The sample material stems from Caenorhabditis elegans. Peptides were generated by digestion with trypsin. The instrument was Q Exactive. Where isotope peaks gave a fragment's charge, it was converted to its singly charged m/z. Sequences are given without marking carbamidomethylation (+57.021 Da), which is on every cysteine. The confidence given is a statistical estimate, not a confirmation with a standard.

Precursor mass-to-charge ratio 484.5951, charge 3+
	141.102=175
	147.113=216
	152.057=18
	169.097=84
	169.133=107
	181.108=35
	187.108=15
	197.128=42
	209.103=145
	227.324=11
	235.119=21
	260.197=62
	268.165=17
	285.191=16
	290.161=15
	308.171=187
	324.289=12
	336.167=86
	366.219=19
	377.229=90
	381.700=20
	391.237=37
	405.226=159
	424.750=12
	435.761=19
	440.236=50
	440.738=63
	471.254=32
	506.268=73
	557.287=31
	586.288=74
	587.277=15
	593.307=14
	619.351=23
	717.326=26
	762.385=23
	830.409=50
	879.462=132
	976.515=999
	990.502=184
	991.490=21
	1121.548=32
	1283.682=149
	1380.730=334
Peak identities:
* 141.10 = a2
* 147.11 = y1
* 169.10 = b2
* 169.13 = internal-PV-CO
* 181.11 = internal-AH-CO
* 197.13 = internal-PV
* 209.10 = internal-AH
* 235.12 = internal-HP
* 260.20 = y2
* 268.17 = b3
* 308.17 = internal-VAH
* 391.24 = y3
* 405.23 = internal-PVAH
* 440.24 = y7++
* 506.27 = y4
* 557.29 = y9++
* 586.29 = internal-PPYIN[Deamidated]
* 619.35 = y5
* 717.33 = internal-PPYIN[Deamidated]M
* 879.46 = y7
* 976.52 = y8
* 1283.68 = y11
* 1380.73 = y12
Candidates:
#1 APVAHPPYIN[Deamidated]MIK (99%)
Elemental formula: C68H106N16O17S
Calculated monoisotopic mass: 1450.7643 Da
Precursor mass error: -0.5 ppm
Intensity explained: 81%
Bond coverage: 11 of 12
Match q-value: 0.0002
From protein: Histone 24 (his-24, P10771)
Position in protein: 34-46
Species: Caenorhabditis elegans
Order not fixed by the main ion series: P7-Y8